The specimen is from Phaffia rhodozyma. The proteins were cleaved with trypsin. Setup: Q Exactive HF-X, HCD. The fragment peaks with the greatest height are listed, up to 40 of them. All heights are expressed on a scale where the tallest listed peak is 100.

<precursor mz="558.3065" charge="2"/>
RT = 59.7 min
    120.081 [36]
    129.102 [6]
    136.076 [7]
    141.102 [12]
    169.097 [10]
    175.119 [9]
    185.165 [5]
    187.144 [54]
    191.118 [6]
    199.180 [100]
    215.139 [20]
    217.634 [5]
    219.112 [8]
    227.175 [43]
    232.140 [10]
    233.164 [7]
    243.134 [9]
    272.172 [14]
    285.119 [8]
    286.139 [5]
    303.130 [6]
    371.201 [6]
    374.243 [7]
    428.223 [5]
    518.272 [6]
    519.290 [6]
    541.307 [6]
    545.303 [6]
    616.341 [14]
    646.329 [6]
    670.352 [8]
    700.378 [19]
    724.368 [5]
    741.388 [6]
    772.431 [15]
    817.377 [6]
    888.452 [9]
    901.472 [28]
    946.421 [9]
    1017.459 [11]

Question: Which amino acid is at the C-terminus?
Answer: R = arginine.

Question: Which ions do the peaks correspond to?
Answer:
* 175.119 = y1 +R
* 232.140 = y2 +G
* 545.303 = y5 +ALE
* 616.341 = y6 +A
* 772.431 = y8 +GV
* 901.472 = y9 +E
* 215.139 = b2 +TI
* 187.144 = a2
* 286.139 = int(EGV)

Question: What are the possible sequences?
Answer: TIEGVAALEGR
Probability correct: 0.99

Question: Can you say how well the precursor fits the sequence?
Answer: Since the calculated m/z is 558.3064, the error works out to +0.2 ppm.

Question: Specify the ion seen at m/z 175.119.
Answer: At m/z 175.119: y1, corresponding to the last residue (R), charge 1+.

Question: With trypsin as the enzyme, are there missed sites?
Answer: It has none.

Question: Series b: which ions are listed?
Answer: b2.